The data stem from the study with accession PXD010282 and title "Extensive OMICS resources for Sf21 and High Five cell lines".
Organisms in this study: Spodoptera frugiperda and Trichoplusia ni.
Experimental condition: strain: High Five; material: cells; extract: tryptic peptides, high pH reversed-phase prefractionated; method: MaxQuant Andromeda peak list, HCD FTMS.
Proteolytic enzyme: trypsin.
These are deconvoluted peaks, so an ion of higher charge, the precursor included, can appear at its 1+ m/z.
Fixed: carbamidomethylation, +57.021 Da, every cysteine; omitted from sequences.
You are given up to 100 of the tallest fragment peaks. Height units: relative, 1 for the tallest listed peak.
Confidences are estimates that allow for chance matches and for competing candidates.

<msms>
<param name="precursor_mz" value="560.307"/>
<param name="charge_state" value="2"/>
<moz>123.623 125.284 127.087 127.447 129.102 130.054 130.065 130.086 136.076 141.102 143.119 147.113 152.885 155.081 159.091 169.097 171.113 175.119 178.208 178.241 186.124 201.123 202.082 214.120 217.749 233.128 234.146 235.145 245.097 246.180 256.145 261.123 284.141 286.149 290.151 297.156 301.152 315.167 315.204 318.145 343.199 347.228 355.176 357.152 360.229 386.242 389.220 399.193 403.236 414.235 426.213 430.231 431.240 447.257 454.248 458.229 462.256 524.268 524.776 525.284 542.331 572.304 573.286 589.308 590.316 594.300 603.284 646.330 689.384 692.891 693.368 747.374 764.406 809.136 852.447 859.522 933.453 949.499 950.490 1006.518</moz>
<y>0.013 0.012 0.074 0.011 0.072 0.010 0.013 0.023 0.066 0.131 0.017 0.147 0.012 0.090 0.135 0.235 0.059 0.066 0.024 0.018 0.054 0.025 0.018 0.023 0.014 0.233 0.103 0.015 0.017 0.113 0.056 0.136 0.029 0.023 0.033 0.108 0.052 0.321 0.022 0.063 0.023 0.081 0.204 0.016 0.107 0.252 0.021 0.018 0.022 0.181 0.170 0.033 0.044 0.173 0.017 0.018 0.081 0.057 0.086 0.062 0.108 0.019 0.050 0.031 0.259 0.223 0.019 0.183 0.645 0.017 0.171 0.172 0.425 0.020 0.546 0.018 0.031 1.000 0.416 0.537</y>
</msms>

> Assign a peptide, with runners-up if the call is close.
LGPYVQDLSK
Conf.: 0.99

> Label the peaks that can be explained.
129.10 is y1-H2O | 130.09 is y1-NH3 | 136.08 is imm. Y | 143.12 is a2 | 147.11 is y1 | 171.11 is b2 | 234.15 is y2 | 318.15 is internal-GPY | 347.23 is y3 | 462.26 is y4 | 572.30 is y5-H2O | 573.29 is y5-NH3 | 590.32 is y5 | 689.38 is y6 | 852.45 is y7 | 949.50 is y8 | 1006.52 is y9

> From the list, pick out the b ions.
b2.